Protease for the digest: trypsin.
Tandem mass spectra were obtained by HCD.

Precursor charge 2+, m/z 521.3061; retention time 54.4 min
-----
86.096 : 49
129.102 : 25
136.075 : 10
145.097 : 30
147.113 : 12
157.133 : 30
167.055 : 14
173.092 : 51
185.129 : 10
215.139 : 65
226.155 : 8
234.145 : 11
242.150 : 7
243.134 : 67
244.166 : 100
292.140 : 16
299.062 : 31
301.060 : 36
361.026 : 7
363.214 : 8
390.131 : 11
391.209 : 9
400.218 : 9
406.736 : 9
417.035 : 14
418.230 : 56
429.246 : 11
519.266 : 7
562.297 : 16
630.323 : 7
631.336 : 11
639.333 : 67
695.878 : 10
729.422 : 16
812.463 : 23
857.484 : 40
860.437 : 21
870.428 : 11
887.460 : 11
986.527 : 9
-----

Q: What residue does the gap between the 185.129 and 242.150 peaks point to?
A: gap=57.021; residue=glycine (G); residue mass=57.021

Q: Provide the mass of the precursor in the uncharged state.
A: M = (m/z − 1.00728) × 2 = 1040.598 Da.

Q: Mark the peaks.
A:
147.113,y1 +K
244.166,y2 +P
729.422,y6
857.484,y8 +GA
429.246,y8++
185.129,b2 +AI
242.150,b3 +G
400.218,b5 +AS
129.102,y1-H2O
226.155,y2-H2O
157.133,a2
86.096,immonium L/I

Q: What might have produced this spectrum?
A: AIGASIERPK
ID confidence: high, 99%

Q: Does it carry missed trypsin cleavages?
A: Missed sites: 0.

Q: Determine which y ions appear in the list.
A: y1, y2, y6 and y8.